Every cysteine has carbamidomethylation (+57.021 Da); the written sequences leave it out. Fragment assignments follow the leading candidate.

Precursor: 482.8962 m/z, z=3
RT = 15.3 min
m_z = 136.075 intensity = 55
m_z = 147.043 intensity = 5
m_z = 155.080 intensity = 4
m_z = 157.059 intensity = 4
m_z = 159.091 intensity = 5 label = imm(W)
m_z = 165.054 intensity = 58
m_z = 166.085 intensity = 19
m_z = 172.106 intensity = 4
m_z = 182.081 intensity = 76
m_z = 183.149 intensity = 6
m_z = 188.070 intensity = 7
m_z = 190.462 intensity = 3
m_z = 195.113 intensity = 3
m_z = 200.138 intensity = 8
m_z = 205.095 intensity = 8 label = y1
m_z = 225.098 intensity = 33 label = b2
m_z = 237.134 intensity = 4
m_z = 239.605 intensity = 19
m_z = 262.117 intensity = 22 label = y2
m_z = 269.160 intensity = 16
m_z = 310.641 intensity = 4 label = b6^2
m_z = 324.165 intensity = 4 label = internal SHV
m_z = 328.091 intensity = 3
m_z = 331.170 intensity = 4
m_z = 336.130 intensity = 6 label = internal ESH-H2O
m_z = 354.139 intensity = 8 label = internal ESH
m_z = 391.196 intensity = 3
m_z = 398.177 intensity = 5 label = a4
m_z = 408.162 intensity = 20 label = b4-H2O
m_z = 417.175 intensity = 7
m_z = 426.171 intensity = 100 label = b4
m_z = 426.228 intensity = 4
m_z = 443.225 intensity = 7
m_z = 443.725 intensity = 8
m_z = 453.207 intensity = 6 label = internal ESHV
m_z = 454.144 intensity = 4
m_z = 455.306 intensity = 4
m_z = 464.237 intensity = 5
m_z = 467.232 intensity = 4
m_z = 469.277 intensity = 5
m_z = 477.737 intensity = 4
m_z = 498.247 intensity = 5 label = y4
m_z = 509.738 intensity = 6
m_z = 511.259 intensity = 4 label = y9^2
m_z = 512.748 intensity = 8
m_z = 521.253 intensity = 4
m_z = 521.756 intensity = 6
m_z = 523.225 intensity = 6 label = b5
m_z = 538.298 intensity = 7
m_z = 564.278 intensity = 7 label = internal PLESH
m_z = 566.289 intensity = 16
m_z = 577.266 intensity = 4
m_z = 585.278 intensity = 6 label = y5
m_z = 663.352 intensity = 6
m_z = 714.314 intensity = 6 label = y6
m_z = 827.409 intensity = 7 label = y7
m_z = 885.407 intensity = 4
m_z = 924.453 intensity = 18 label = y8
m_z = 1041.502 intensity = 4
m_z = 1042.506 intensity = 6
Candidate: HSSNPPLESHVGW
P(correct): 0.99
Modified residues: none
Molecular formula: C64H91N19O20
Monoisotopic mass: 1445.6688 Da
Precursor error: -1.4 ppm
Cleavages seen: 9 of 12
Source protein: La-related protein 1 (Larp1, Q6ZQ58)
Protein positions: 799-811
Species: Mus musculus
Peptide ends: one end was not made by the enzyme
Residues whose order the peaks leave open: H1-S2, S3-N4, H10-V11

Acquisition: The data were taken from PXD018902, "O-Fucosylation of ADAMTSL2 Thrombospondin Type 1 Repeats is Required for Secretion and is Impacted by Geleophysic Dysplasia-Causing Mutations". The sample material stems from Mus musculus. The study maps glycan modifications on the thrombospondin type 1 repeats of ADAMTSL2, including O-fucosylation, glucose-fucose elongation, C-mannosylation and N-glycosylation. Recombinant mouse ADAMTSL2 (wild type or the geleophysic dysplasia mutant S641L) was expressed in HEK293T cells, purified and digested with trypsin or chymotrypsin for glycopeptide mass spectrometry. Experimental condition: strain: HEK293T (expression host); material: purified recombinant ADAMTSL2-Myc-6xHis protein. Protein cleavage by chymotrypsin. Peptides were fragmented with HCD and the spectra were recorded on Q Exactive.